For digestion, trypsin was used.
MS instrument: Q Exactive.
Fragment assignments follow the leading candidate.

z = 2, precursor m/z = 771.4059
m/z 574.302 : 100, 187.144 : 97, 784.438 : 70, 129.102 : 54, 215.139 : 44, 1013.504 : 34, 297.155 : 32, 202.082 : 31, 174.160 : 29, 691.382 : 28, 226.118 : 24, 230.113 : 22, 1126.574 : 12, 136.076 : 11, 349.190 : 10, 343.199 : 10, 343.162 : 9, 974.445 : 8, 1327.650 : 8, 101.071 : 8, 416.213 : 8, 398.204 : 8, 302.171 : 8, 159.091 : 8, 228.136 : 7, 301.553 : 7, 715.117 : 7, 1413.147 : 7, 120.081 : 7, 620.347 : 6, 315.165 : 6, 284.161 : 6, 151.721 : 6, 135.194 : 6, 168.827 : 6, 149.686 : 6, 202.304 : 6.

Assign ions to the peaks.
101.071: imm Q, 129.102: y1-H2O, 187.144: a2, 202.082: internal-SN, 215.139: b2, 226.118: internal-PQ, 228.136: internal-NI, 284.161: b3-H2O, 297.155: internal-PQA, 302.171: b3, 315.165: internal-LSN, 343.162: internal-IND, 349.190: y3, 398.204: b4-H2O, 416.213: b4, 574.302: y5, 784.438: y7, 1013.504: y9

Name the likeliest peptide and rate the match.
TLSNINDPLPQAMK
Est. probability: 0.99

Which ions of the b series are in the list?
b2, b3 and b4.